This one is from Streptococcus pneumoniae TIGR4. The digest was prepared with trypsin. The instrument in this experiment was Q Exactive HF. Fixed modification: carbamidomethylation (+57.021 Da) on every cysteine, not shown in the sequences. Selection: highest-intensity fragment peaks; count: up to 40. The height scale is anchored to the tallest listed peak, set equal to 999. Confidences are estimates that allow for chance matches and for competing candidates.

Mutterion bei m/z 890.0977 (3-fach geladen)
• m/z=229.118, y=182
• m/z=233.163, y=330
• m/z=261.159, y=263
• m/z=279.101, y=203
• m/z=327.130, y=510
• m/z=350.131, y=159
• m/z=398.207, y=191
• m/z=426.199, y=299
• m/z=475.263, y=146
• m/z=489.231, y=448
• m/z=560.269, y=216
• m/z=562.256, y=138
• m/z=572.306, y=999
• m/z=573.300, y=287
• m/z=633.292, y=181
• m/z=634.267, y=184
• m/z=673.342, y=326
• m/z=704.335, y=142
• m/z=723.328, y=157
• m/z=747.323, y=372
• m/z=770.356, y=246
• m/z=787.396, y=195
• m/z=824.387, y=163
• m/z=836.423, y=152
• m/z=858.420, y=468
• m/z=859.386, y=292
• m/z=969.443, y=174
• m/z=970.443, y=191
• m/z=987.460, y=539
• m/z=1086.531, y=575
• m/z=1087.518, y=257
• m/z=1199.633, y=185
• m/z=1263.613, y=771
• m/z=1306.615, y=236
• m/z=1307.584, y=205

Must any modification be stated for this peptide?
Negative.

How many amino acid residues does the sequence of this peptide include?
It contains 24 residues.

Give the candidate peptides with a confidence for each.
IFEGDANPLYDAYIVEANTPNDVK - very strong

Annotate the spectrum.
572.306 [y5]; 1086.531 [y10]; 987.460 [y9]; 327.130 [internal-PND]; 858.420 [y8]; 489.231 [internal-PLYD]; 747.323 [b7]; 233.163 [a2]; 673.342 [y6]; 426.199 [internal-PNDV]; 261.159 [b2]; 770.356 [y7-NH3]; 1306.615 [b12]; 560.269 [internal-PLYDA]; 787.396 [y7]; 970.443 [y9-NH3]; 1199.633 [y11]; 229.118 [internal-VE]; 633.292 [b6]; 562.256 [b5]

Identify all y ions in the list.
y5, y6, y7, y8, y9, y10 and y11.

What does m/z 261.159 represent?
The ion b2 gives the peak at m/z 261.159; it corresponds to the first 2 residues (IF), charge 1+.

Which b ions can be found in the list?
b2, b5, b6, b7 and b12.

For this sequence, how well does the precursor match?
Taking 890.0974 as the calculated m/z, the error equals +0.3 ppm.